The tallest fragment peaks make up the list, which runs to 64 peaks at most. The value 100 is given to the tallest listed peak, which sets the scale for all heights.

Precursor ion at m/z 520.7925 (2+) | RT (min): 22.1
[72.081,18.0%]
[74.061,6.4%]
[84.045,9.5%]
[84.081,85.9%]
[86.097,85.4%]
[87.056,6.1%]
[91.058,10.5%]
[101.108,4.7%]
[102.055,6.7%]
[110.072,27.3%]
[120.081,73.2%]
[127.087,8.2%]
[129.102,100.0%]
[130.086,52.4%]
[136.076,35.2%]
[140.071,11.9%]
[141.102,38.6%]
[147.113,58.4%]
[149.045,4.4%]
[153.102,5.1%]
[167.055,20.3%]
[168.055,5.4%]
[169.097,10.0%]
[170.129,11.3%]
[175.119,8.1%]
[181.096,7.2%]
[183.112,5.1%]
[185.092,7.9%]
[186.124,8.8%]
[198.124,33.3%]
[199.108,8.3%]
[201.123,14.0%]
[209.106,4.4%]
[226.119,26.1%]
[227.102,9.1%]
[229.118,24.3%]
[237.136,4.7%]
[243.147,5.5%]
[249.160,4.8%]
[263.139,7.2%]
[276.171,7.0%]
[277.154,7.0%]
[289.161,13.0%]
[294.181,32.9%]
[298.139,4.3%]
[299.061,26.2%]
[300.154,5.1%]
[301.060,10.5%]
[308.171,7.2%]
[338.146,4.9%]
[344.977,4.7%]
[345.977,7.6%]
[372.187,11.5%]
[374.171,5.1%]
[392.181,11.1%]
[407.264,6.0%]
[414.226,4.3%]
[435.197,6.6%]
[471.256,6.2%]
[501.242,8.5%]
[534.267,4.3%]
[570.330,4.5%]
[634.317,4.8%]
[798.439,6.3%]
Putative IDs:
#1 (cam)-GKEVYLFK, probability 40%
#2 GK(cam)EVYLFK, probability 30%
Neutral mass: 1039.570 Da
Assigned peaks under the best match: 72.081: imm. V; 84.045: imm. E-H2O; 84.081: imm. K-NH3; 86.097: imm. L/I; 87.056: a1; 101.108: imm. K; 102.055: imm. E; 120.081: imm. F; 129.102: y1-H2O; 130.086: y1-NH3; 136.076: imm. Y; 147.113: y1; 201.123: internal EV-CO; 226.119: b2-NH3; 229.118: internal EV; 243.147: b2; 263.139: internal VY; 276.171: y2-H2O; 277.154: y2-NH3; 294.181: y2; 372.187: b3; 374.171: internal EVY-H2O; 392.181: internal EVY; 407.264: y3; 471.256: b4; 570.330: y4; 634.317: b5; 798.439: y6

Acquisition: Digestion: trypsin. Fragmentation by HCD.